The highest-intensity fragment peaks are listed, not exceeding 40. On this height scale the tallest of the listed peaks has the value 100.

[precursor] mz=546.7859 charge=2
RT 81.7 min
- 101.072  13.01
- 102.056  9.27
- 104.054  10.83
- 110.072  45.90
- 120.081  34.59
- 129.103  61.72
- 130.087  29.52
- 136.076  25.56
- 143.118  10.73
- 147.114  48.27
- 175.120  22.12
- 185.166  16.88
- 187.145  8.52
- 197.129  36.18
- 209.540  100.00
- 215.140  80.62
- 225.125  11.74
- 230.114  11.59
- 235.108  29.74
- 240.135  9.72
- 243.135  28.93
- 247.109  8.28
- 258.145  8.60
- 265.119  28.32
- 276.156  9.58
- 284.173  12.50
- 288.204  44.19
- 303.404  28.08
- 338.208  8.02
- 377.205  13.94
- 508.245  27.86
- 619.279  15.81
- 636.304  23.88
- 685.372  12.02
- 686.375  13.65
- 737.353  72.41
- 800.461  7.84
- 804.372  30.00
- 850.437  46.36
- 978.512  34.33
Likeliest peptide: ELLTQMTEK - confident, 99%
Modified residues: none | Formula: C46H81N11O17S | Monoisotopic mass: 1091.5533 Da | Error: +3.6 ppm | Share of listed intensity explained: 49% | Bond coverage: 7 of 8 | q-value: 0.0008 | Species: Drosophila melanogaster | Observed mass: 1091.557 Da | Order not shown by the fragments: E1-L2
Peak labels: 101.072 is imm Q, 102.056 is a1, 104.054 is imm M, 129.103 is y1-H2O, 130.087 is y1-NH3, 147.114 is y1, 215.140 is a2, 225.125 is b2-H2O, 230.114 is internal TQ, 243.135 is b2, 258.145 is y2-H2O, 276.156 is y2, 338.208 is b3-H2O, 377.205 is y3, 508.245 is y4, 619.279 is y5-NH3, 636.304 is y5, 737.353 is y6, 850.437 is y7

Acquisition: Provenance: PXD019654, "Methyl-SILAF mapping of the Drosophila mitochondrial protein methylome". The sample was prepared from Drosophila melanogaster. The sample was digested using trypsin. Fragmentation by HCD.